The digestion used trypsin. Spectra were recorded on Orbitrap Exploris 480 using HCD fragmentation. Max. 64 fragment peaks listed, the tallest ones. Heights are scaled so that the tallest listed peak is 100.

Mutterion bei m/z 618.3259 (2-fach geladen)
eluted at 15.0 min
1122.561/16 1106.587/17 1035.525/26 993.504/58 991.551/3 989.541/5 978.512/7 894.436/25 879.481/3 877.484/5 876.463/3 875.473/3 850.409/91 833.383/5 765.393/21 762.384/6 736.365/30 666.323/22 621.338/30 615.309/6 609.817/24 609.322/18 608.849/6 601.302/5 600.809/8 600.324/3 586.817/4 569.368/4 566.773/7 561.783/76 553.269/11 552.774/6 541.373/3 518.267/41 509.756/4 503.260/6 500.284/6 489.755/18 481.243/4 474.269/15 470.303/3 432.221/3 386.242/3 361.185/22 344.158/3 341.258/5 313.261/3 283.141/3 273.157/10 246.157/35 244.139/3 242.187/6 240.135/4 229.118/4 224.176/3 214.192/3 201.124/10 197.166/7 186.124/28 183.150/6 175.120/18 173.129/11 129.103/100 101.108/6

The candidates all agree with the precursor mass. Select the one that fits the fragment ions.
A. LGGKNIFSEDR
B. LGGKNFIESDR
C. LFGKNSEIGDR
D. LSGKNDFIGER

D. The b and y ion matches total 3 for A, 3 for B, 3 for C and 18 for D.

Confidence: 0.99
Explained peaks: immonium K 101.108, a2 173.129, y1 175.120, int. GK 186.124, b2 201.124, b3-H2O 240.135, int. SGK 273.157, y3-NH3 344.158, y3 361.185, b4 386.242, y4 474.269, y8-NH3++ 481.243, y8++ 489.755, b5 500.284, y9-NH3++ 509.756, y9++ 518.267, y10-H2O++ 552.774, y10-NH3++ 553.269, y10++ 561.783, precursor-H2O++ 609.322, precursor-NH3++ 609.817, b6 615.309, y5 621.338, y6 736.365, b7 762.384, y7-NH3 833.383, y7 850.409, b8 875.473, y8 978.512, y9 1035.525, y10 1122.561